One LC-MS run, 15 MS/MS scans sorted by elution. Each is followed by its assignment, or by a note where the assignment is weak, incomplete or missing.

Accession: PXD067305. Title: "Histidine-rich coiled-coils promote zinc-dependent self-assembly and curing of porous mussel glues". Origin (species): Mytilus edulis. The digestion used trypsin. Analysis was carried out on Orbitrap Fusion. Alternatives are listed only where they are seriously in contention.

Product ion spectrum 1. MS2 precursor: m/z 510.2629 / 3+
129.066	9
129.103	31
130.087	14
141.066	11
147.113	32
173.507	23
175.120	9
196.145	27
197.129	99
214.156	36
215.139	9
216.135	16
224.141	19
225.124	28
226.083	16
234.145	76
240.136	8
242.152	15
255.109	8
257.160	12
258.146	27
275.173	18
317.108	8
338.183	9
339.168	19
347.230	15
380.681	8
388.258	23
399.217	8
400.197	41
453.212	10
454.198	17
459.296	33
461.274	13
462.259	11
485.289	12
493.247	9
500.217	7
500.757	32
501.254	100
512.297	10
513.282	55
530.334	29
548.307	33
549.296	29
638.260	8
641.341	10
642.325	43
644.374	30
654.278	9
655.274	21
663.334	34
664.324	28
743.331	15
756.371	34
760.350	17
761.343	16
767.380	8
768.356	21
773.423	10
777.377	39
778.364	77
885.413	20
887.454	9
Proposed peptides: {"N(deam)RQLENENAALQK": 0.90, "NRQ(deam)LENENAALQK": 0.05}
Localization is not certain.
Cleavages seen: 10 of 12
From protein: Paramyosin (MEDL_24660, A0A8S3RM96)
Protein's organism: Mytilus edulis
Measured neutral mass: 1527.767 Da
Fragment assignments (best match):
- y(1)-H2O, 129.10
- y(1)-NH3, 130.09
- y(1), 147.11
- b(2)-NH3, 255.11
- y(5)-NH3 2+, 257.16
- y(2)-NH3, 258.15
- y(2), 275.17
- y(3), 388.26
- b(3), 400.20
- y(4), 459.30
- a(4), 485.29
- b(4), 513.28
- y(5), 530.33
- b(5), 642.33
- y(6), 644.37
- b(6), 756.37
- y(7), 773.42
- b(7), 885.41

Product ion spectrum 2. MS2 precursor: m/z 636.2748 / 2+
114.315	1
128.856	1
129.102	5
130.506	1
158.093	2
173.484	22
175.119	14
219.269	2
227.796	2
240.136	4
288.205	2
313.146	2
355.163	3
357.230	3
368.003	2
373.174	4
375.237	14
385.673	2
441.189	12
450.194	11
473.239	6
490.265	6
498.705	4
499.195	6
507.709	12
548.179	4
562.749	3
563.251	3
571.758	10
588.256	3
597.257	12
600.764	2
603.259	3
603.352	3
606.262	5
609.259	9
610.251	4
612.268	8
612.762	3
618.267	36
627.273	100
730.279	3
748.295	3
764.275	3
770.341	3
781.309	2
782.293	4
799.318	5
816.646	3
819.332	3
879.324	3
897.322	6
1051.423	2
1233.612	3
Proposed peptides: {"EKDEEIDSIR plus a calcium ion in place of two protons (+37.947 Da), site not determined": 0.90}
From protein: Paramyosin (MEDL_24660, A0A8S3RM96)
Protein's organism: Mytilus edulis
Measured neutral mass: 1270.535 Da
Fragment assignments:
- y(1)-NH3, 158.09
- y(1), 175.12
- b(2)-H2O, 240.14
- y(2), 288.21
- b(3)-H2O, 355.16
- y(3)-H2O, 357.23
- b(3), 373.17
- y(3), 375.24
- y(6) 2+, 385.67
- y(7)-H2O 2+, 441.19
- y(7) 2+, 450.19
- y(4)-NH3, 473.24
- y(4), 490.27
- y(8)-H2O 2+, 498.71
- y(8)-NH3 2+, 499.20
- y(8) 2+, 507.71
- y(9)-H2O 2+, 562.75
- y(9)-H2O 2+ M+1, 563.25
- y(9) 2+, 571.76
- y(5), 603.35
- p-H2O 2+, 627.27
- b(6)-H2O, 764.28
- y(6), 770.34
- b(6), 782.29
- b(7), 897.32

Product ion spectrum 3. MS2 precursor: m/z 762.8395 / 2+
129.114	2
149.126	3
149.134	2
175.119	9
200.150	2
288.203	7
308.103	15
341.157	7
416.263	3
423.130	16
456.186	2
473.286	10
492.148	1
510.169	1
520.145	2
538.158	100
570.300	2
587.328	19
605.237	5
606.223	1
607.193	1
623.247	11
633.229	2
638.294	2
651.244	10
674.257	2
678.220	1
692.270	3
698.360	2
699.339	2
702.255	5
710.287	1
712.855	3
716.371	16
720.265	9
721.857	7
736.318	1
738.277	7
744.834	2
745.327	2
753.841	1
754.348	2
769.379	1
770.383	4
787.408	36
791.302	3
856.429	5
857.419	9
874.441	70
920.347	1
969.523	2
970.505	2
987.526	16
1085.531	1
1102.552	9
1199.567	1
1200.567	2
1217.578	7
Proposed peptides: {"RC(triox)DDLSAENGQLR": 0.85}
Cleavages seen: 11 of 12
From protein: Paramyosin (MEDL_24660, A0A8S3RM96)
Protein's organism: Mytilus edulis
Measured neutral mass: 1523.664 Da
Fragment assignments:
- a(1), 129.11
- y(1), 175.12
- y(2), 288.20
- b(2), 308.10
- y(3), 416.26
- b(3), 423.13
- y(4), 473.29
- b(4)-H2O, 520.15
- b(4), 538.16
- y(5)-NH3, 570.30
- y(5), 587.33
- a(5), 623.25
- b(5)-H2O, 633.23
- b(5), 651.24
- y(6)-H2O, 698.36
- y(6)-NH3, 699.34
- y(6), 716.37
- b(6)-H2O, 720.27
- b(6), 738.28
- p-H2O 2+, 753.84
- p-H2O 2+ M+1, 754.35
- y(7)-NH3, 770.38
- y(7), 787.41
- b(7)-H2O, 791.30
- y(8)-H2O, 856.43
- y(8)-NH3, 857.42
- y(8), 874.44
- b(8)-H2O, 920.35
- y(9)-H2O, 969.52
- y(9)-NH3, 970.51
- y(9), 987.53
- y(10)-NH3, 1085.53
- y(10), 1102.55
- y(11)-H2O, 1199.57
- y(11), 1217.58

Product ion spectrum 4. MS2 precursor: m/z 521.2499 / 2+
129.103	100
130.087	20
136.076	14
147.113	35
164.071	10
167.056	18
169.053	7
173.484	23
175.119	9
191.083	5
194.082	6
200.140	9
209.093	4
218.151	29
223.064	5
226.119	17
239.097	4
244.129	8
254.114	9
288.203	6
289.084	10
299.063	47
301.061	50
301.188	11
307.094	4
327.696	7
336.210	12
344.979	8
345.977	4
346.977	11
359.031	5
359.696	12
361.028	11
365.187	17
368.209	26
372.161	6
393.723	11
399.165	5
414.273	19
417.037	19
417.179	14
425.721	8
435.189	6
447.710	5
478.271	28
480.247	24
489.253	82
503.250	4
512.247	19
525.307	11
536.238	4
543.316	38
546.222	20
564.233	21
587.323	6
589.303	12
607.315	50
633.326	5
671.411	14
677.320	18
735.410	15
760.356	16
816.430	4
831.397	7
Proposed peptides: {"(fo)-YDKELM(ox)AK": 0.90}
Cleavages seen: 7 of 7
From protein: Paramyosin (MEDL_24660, A0A8S3RM96)
Protein's organism: Mytilus edulis
Measured neutral mass: 1040.485 Da
Fragment assignments:
- y(1)-H2O, 129.10
- y(1)-NH3, 130.09
- Y immonium, 136.08
- y(1), 147.11
- a(1), 164.07
- y(2)-H2O, 200.14
- y(2), 218.15
- b(2)-H2O, 289.08
- y(3)-CH4SO, 301.19
- b(2), 307.09
- y(6)-CH4SO 2+, 336.21
- y(6)-NH3 2+, 359.70
- y(3), 365.19
- y(6) 2+, 368.21
- y(7)-CH4SO 2+, 393.72
- y(4)-CH4SO, 414.27
- b(3)-H2O, 417.18
- y(7) 2+, 425.72
- b(3), 435.19
- y(4), 478.27
- p-CH4SO 2+, 489.25
- p-H2O 2+, 512.25
- a(4), 536.24
- y(5)-CH4SO, 543.32
- b(4)-H2O, 546.22
- b(4), 564.23
- y(5)-H2O, 589.30
- y(5), 607.32
- y(6)-CH4SO, 671.41
- b(5), 677.32
- y(6), 735.41
- b(6)-CH4SO, 760.36
- b(7)-CH4SO, 831.40

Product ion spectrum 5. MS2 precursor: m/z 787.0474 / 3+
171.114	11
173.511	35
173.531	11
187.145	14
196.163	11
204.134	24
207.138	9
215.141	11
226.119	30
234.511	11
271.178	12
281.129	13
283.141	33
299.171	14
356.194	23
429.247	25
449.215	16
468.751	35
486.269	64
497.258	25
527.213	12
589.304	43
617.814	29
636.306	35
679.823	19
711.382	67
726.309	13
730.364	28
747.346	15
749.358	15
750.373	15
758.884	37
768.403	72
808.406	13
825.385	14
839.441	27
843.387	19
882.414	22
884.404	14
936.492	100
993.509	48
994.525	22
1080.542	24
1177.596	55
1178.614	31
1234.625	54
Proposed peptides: {"GLQGSN(deam)GEVGPQGPSGPAGPQGPQGK": 0.90}
Cleavages seen: 17 of 25
From protein: Precollagen P (preCol-P, O16161)
Protein's organism: Mytilus edulis
Measured neutral mass: 2358.120 Da
Fragment assignments:
- b(2), 171.11
- y(2), 204.13
- int PQ, 226.12
- a(3), 271.18
- int GPQ, 283.14
- b(3), 299.17
- b(4), 356.19
- y(4), 429.25
- y(10) 2+, 468.75
- y(5), 486.27
- y(11) 2+, 497.26
- y(13) 2+, 589.30
- y(14) 2+, 617.81
- y(7), 711.38
- b(8)-H2O, 726.31
- y(16) 2+, 730.36
- y(17)-NH3 2+, 750.37
- y(17) 2+, 758.88
- y(8), 768.40
- y(18) 2+, 808.41
- b(9)-H2O, 825.39
- y(9), 839.44
- b(9), 843.39
- y(10), 936.49
- y(11), 993.51
- y(12), 1080.54
- y(13), 1177.60
- y(14), 1234.63

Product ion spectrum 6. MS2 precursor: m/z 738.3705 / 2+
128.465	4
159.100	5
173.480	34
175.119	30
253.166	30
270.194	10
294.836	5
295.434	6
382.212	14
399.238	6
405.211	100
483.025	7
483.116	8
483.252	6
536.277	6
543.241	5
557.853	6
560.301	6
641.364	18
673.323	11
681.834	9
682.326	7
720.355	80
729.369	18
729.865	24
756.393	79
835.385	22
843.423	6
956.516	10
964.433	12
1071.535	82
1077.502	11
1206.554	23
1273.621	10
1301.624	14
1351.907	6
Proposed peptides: {"IRELEDSLDSE(me)R": 0.90}
Cleavages seen: 10 of 11
From protein: Paramyosin (MEDL_24660, A0A8S3RM96)
Protein's organism: Mytilus edulis
Measured neutral mass: 1474.726 Da
Fragment assignments:
- y(1), 175.12
- b(2)-NH3, 253.17
- b(2), 270.19
- b(3)-NH3, 382.21
- b(3), 399.24
- y(3), 405.21
- b(9) 2+, 536.28
- b(5), 641.36
- y(11)-NH3 2+, 673.32
- y(11) 2+, 681.83
- y(6), 720.36
- p-H2O 2+, 729.37
- p-NH3 2+, 729.87
- b(6), 756.39
- y(7), 835.39
- b(7), 843.42
- b(8), 956.52
- y(8), 964.43
- b(9), 1071.54
- y(9), 1077.50
- y(10), 1206.55
- b(11), 1301.62

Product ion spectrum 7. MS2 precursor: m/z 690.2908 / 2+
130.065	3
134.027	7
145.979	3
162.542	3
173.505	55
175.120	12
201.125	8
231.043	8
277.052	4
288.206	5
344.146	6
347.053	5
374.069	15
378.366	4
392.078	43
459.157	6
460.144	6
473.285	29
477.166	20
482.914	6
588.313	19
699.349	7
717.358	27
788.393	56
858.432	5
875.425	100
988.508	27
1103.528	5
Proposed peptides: {"C(cm)DDLSAEN(deam)GQLR": 0.99}
Cleavages seen: 9 of 11
From protein: Paramyosin (MEDL_24660, A0A8S3RM96)
Protein's organism: Mytilus edulis
Measured neutral mass: 1378.567 Da
Fragment assignments:
- a(1), 134.03
- y(1), 175.12
- int LS, 201.13
- b(2), 277.05
- y(2), 288.21
- int DDL, 344.15
- b(3)-H2O, 374.07
- b(3), 392.08
- y(4), 473.29
- y(5), 588.31
- y(6)-H2O, 699.35
- y(6), 717.36
- y(7), 788.39
- y(8), 875.43
- y(9), 988.51
- y(10), 1103.53

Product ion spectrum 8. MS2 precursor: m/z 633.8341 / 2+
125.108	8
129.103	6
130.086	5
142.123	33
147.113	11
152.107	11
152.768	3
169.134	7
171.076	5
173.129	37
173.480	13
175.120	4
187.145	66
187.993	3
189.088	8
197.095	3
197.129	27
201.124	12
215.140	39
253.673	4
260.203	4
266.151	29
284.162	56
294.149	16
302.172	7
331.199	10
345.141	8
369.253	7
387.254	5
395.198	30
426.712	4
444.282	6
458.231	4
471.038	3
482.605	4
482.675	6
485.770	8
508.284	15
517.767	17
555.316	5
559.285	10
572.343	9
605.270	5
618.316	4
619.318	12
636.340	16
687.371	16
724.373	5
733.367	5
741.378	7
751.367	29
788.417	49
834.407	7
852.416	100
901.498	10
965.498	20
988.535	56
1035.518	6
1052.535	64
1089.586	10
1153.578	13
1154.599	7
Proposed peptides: {"LTSITDQLTM(ox)K": 0.99}
Cleavages seen: 10 of 10
From protein: Paramyosin (MEDL_24660, A0A8S3RM96)
Protein's organism: Mytilus edulis
Measured neutral mass: 1265.654 Da
Fragment assignments:
- y(1)-H2O, 129.10
- y(1)-NH3, 130.09
- y(1), 147.11
- int TS-H2O, 171.08
- int SI-CO, 173.13
- a(2), 187.15
- int TS, 189.09
- b(2)-H2O, 197.13
- int SI, 201.12
- b(2), 215.14
- b(3)-H2O, 284.16
- y(2), 294.15
- b(3), 302.17
- y(3)-CH4SO, 331.20
- int TDQ, 345.14
- y(3), 395.20
- y(7) 2+, 426.71
- y(4)-CH4SO, 444.28
- y(4), 508.28
- y(9)-H2O 2+, 517.77
- y(5)-CH4SO, 572.34
- y(5)-NH3, 619.32
- y(5), 636.34
- y(6)-CH4SO, 687.37
- b(7)-H2O, 741.38
- y(6), 751.37
- y(7)-CH4SO, 788.42
- y(7)-H2O, 834.41
- y(7), 852.42
- y(8)-CH4SO, 901.50
- y(8), 965.50
- y(9)-CH4SO, 988.54
- y(9), 1052.54
- y(10)-CH4SO, 1089.59
- y(10), 1153.58

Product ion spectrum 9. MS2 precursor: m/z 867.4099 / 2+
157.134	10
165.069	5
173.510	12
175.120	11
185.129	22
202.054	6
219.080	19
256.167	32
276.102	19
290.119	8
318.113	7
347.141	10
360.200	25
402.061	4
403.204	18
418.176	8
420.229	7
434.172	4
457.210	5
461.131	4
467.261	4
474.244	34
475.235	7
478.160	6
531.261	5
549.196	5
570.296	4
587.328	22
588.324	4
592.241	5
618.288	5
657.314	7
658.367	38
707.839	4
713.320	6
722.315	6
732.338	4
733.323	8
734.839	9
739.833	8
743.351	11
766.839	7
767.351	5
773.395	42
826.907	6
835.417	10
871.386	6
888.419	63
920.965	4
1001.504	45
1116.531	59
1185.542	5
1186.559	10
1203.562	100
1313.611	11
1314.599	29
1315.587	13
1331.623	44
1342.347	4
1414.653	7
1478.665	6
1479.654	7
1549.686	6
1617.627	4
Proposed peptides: {"IAAM(ox)QSDLDDALNGQR": 0.99}
Cleavages seen: 13 of 15
From protein: Paramyosin (MEDL_24660, A0A8S3RM96)
Protein's organism: Mytilus edulis
Measured neutral mass: 1732.805 Da
Fragment assignments:
- a(2), 157.13
- y(1), 175.12
- b(2), 185.13
- int AM(ox), 219.08
- b(3), 256.17
- int M(ox)Q, 276.10
- int AAM(ox), 290.12
- int AM(ox)Q, 347.14
- y(3), 360.20
- b(4), 403.20
- int AAM(ox)Q, 418.18
- int AM(ox)QS, 434.17
- b(5)-CH4SO, 467.26
- y(4), 474.24
- int M(ox)QSD, 478.16
- b(5), 531.26
- y(5)-NH3, 570.30
- y(5), 587.33
- b(6), 618.29
- y(12)-H2O 2+, 657.31
- y(6), 658.37
- y(13)-CH4SO 2+, 707.84
- b(7), 733.32
- y(13) 2+, 739.83
- y(14)-NH3 2+, 766.84
- y(7), 773.40
- p-CH4SO 2+, 835.42
- y(8)-NH3, 871.39
- y(8), 888.42
- y(9), 1001.50
- y(10), 1116.53
- y(11)-H2O, 1185.54
- y(11), 1203.56
- y(12)-H2O, 1313.61
- y(12)-NH3, 1314.60
- y(12), 1331.62
- y(13)-CH4SO, 1414.65
- y(13), 1478.67
- y(14), 1549.69

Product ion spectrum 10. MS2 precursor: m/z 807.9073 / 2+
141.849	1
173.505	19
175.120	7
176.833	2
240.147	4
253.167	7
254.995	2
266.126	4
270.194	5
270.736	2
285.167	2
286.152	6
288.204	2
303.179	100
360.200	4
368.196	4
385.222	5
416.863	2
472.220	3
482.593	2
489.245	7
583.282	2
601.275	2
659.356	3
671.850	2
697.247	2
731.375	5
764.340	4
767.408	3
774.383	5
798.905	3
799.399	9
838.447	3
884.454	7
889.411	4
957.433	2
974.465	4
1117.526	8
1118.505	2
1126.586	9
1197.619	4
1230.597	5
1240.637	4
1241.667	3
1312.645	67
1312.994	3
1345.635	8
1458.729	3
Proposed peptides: {"IRDLE(me)NELEADQR": 0.90}
Cleavages seen: 9 of 12
From protein: Paramyosin (MEDL_24660, A0A8S3RM96)
Protein's organism: Mytilus edulis
Measured neutral mass: 1613.800 Da
Fragment assignments:
- y(1), 175.12
- b(2)-NH3, 253.17
- b(2), 270.19
- y(2)-H2O, 285.17
- y(2)-NH3, 286.15
- y(2), 303.18
- b(3)-NH3, 368.20
- b(3), 385.22
- y(4)-NH3, 472.22
- y(4), 489.25
- y(6), 731.38
- p-H2O 2+, 798.91
- p-NH3 2+, 799.40
- b(7), 884.45
- y(8)-NH3, 957.43
- y(8), 974.47
- y(9), 1117.53
- b(9), 1126.59
- b(10), 1197.62
- y(10), 1230.60
- b(11), 1312.65
- y(11), 1345.64

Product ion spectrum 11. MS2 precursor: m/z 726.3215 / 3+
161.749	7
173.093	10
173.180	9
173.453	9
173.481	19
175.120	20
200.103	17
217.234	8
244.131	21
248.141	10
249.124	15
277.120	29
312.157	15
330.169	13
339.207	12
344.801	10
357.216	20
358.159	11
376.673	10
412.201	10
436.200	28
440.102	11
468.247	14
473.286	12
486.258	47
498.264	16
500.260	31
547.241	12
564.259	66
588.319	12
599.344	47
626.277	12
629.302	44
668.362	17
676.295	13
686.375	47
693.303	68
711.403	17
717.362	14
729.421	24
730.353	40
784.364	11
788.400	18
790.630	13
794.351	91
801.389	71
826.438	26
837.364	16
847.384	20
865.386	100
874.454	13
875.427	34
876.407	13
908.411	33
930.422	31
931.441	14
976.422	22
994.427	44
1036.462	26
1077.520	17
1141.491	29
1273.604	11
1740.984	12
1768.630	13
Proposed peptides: {"KDLELSC(triox)AQFEATEQNM(ox)R": 0.90}
Cleavages seen: 15 of 17
From protein: Paramyosin (MEDL_24660, A0A8S3RM96)
Protein's organism: Mytilus edulis
Measured neutral mass: 2175.943 Da
Fragment assignments:
- int AT, 173.09
- y(1), 175.12
- int AQ, 200.10
- b(2), 244.13
- int FE-CO, 249.12
- int FE, 277.12
- int ELS-H2O, 312.16
- int ELS, 330.17
- b(3)-H2O, 339.21
- b(3), 357.22
- y(3), 436.20
- b(4)-H2O, 468.25
- b(4), 486.26
- y(4)-CH4SO, 500.26
- y(4), 564.26
- b(5), 599.34
- y(10)-H2O 2+, 626.28
- y(5)-CH4SO, 629.30
- b(6)-H2O, 668.36
- b(6), 686.38
- y(5), 693.30
- y(6)-CH4SO, 730.35
- y(6), 794.35
- y(7)-CH4SO, 801.39
- b(7), 837.36
- y(7)-H2O, 847.38
- y(7), 865.39
- b(8), 908.41
- y(8)-H2O, 976.42
- y(8), 994.43
- b(9), 1036.46
- y(9), 1141.49

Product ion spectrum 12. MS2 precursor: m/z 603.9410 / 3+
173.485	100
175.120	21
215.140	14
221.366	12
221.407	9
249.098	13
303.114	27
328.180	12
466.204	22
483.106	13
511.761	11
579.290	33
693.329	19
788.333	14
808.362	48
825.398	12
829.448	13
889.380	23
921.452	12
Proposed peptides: {"HQEALNDLTDQLEHM(ox)": 0.98}
Cleavages seen: 7 of 14
From protein: Paramyosin (MEDL_24660, A0A8S3RM96)
Protein's organism: Mytilus edulis
Measured neutral mass: 1808.801 Da
Fragment assignments:
- int LT, 215.14
- b(2)-NH3, 249.10
- y(2), 303.11
- b(4), 466.20
- b(9) 2+, 511.76
- b(5), 579.29
- b(6), 693.33
- y(6), 788.33
- b(7), 808.36
- y(7), 889.38
- b(8), 921.45

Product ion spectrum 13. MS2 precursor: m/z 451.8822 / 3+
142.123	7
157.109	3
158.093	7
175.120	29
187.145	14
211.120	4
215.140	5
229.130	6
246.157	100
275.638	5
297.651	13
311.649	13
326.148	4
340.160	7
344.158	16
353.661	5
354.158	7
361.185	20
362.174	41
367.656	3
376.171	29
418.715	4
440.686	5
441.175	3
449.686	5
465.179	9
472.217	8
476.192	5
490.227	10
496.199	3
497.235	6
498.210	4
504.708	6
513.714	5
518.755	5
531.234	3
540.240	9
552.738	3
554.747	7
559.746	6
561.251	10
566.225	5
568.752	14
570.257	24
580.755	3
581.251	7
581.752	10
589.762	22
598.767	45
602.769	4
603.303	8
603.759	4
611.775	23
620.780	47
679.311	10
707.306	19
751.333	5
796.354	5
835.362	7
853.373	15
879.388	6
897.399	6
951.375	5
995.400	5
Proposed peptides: {"ITIQQELEDAR plus a calcium ion in place of two protons (+37.947 Da), site not determined": 0.90}
From protein: Paramyosin (MEDL_24660, A0A8S3RM96)
Protein's organism: Mytilus edulis
Measured neutral mass: 1352.625 Da
Fragment assignments:
- y(1)-H2O, 157.11
- y(1)-NH3, 158.09
- y(1), 175.12
- a(2), 187.15
- b(2), 215.14
- y(2)-NH3, 229.13
- y(2), 246.16
- y(3)-NH3, 344.16
- y(3), 361.19
- y(7)-NH3 2+, 441.18
- y(7) 2+, 449.69
- y(4)-H2O, 472.22
- y(4), 490.23
- y(8)-H2O 2+, 504.71
- y(8) 2+, 513.71
- y(9)-H2O 2+, 561.25
- y(9) 2+, 570.26
- y(10)-H2O 2+, 611.78
- y(10) 2+, 620.78
- b(6), 751.33

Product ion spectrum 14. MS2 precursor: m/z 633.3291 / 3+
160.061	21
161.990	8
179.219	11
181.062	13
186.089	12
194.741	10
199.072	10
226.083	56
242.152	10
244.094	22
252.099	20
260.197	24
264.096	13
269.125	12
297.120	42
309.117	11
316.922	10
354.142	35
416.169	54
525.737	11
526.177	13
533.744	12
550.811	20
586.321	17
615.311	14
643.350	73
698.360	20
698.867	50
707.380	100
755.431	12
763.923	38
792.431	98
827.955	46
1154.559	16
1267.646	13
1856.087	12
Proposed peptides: {"ENAGLQNALREANNE(me)LK": 0.45, "ENAGLQNALRE(me)ANNELK": 0.35}
Localization is not certain.
From protein: Paramyosin (MEDL_24660, A0A8S3RM96)
Protein's organism: Mytilus edulis
Measured neutral mass: 1896.965 Da
Fragment assignments (best match):
- int NA, 186.09
- b(2)-H2O, 226.08
- int LQ, 242.15
- b(2), 244.09
- y(2), 260.20
- b(3)-H2O, 297.12
- b(4)-H2O, 354.14
- y(9) 2+, 550.81
- y(11) 2+, 643.35
- y(12)-NH3 2+, 698.87
- y(12) 2+, 707.38
- y(13) 2+, 763.92
- y(14) 2+, 792.43
- y(15) 2+, 827.96
- b(12), 1267.65

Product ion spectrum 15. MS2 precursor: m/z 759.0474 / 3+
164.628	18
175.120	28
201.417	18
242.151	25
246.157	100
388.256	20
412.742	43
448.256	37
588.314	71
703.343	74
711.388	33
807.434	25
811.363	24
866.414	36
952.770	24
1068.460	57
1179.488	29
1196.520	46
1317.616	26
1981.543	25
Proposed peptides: {"QNLQVQLAAIQSDYDNLN(deam)AR": 0.80, "QNLQVQLAAIQSDYDN(deam)LNAR": 0.10}
Localization is not certain.
From protein: Paramyosin (MEDL_24660, A0A8S3RM96)
Protein's organism: Mytilus edulis
Measured neutral mass: 2274.120 Da
Fragment assignments (best match):
- y(1), 175.12
- int LQ, 242.15
- y(2), 246.16
- y(5), 588.31
- y(6), 703.34
- b(6), 711.39
- b(7)-NH3, 807.43
- y(7), 866.41
- y(9), 1068.46
- y(10)-NH3, 1179.49
- y(10), 1196.52